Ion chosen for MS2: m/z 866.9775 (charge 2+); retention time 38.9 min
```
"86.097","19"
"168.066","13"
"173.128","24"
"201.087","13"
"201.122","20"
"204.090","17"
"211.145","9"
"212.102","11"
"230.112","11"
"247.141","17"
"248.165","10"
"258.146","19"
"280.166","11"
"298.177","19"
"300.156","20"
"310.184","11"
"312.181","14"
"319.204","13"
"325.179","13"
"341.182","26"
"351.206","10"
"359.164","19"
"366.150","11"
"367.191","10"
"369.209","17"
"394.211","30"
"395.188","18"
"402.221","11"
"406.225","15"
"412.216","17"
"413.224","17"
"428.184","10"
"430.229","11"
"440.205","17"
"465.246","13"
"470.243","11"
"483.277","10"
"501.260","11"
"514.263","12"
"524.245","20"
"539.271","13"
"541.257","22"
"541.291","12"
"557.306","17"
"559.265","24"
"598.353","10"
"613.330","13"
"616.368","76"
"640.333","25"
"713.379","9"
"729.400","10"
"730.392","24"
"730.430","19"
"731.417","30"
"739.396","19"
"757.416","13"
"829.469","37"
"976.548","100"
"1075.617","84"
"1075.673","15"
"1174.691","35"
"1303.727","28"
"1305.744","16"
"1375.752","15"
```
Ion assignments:
y4: 406.225
y6 +PL: 616.368
y8 +VN: 829.469
y9 +F: 976.548
y10 +V: 1075.617
y11 +V: 1174.691
y12 +E: 1303.727
b2 +SL: 201.122
b3 +G: 258.146
b5 +TA: 430.229
b6 +E: 559.265
b8 +VV: 757.416
y6-18: 598.353
y7-17: 713.379
y14-18^2+: 729.400
b4-18: 341.182
b5-18: 412.216
b6-18: 541.257
b7-18: 640.333
b8-18: 739.396
a2: 173.128
AE internal: 201.087
PL internal: 211.145
NP internal: 212.102
GTA internal: 230.112
PLS-18 internal: 280.166
PLS internal: 298.177
AEV internal: 300.156
imm L/I: 86.097
Best match: SLGTAEVVFVNPLSATK
Assignment confidence: very high
Modified residues: none; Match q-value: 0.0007

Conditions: This one is from Schistosoma haematobium. The sample: run type: fraction series; strain: Egyptian strain; extract: OFFGEL fraction, trypsin digest; fraction: 9. Peptides were produced with trypsin as the protease. The peptides were measured on TripleTOF 5600.